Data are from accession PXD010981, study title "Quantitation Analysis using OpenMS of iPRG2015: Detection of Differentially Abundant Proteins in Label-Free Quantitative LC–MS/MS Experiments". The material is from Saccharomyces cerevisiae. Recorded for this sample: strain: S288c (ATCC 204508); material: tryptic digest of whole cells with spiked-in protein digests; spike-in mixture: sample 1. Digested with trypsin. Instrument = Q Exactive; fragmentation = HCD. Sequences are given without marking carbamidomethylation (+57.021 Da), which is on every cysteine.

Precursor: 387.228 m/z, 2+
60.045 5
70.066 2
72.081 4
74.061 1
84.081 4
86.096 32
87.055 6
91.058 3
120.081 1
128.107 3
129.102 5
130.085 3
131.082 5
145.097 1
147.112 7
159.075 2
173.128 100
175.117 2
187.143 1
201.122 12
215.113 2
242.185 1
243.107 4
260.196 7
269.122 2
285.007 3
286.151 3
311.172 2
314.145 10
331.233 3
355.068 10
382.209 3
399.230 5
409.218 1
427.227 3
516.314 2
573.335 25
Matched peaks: 60.045 [a1]; 84.081 [K-NH3 immonium]; 86.096 [L/I immonium]; 129.102 [y1-H2O]; 130.085 [y1-NH3]; 147.112 [y1]; 173.128 [a2]; 201.122 [b2]; 242.185 [y2-H2O]; 243.107 [internal-GGGA]; 260.196 [y2]; 331.233 [y3]; 516.314 [y6]; 573.335 [y7]
Peptide matches: {"SLGGGAALK": "99%"}
Modifications: none
Elemental formula: C33H60N10O11
Theoretical neutral mass: 772.4443 Da
Intensity explained: 74%
Source protein: Fatty acid synthase subunit alpha (FAS2, P19097)
Precursor neutral mass: 772.441 Da
Order not fixed by the main ion series: S1-L2, G4-A6